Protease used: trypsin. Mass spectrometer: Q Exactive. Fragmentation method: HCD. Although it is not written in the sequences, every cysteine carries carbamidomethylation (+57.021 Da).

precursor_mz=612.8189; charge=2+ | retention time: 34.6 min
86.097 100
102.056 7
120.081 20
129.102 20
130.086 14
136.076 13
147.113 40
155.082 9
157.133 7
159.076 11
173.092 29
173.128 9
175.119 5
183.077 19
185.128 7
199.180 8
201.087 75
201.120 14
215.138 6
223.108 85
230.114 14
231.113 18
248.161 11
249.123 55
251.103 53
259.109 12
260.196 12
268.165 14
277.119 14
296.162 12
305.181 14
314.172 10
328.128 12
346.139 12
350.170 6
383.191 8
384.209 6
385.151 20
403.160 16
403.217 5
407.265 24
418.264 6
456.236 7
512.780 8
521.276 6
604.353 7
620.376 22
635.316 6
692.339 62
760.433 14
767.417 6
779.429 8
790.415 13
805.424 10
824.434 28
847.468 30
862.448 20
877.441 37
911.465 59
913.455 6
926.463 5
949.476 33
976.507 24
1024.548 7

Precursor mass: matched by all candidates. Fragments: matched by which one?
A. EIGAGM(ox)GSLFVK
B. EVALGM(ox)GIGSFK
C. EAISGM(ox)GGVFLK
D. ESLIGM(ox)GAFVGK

The answer is C. b and y ions matched in the spectrum: 1 for A, 1 for B, 13 for C and 1 for D.

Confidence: firm
Assigned peaks:
86.097 → imm L/I
102.056 → a1
120.081 → imm F
129.102 → y1-H2O
130.086 → y1-NH3
147.113 → y1
157.133 → int. AI-CO
173.092 → a2
183.077 → b2-H2O
185.128 → int. AI
201.087 → b2
260.196 → y2
296.162 → b3-H2O
314.172 → b3
383.191 → b4-H2O
384.209 → y7(2+)
407.265 → y3
456.236 → y9(2+)
512.780 → y10(2+)
620.376 → y6
760.433 → y8-CH4SO
767.417 → y7
824.434 → y8
847.468 → y9-CH4SO
911.465 → y9
1024.548 → y10
Likely interfering peptide: EFSGLGNCLTK/2 at m/z 613.30, with y2 248.161, b2 277.119, y4 521.276, y5 635.316, y6 692.339, y7 805.424, y8 862.448, y9 949.476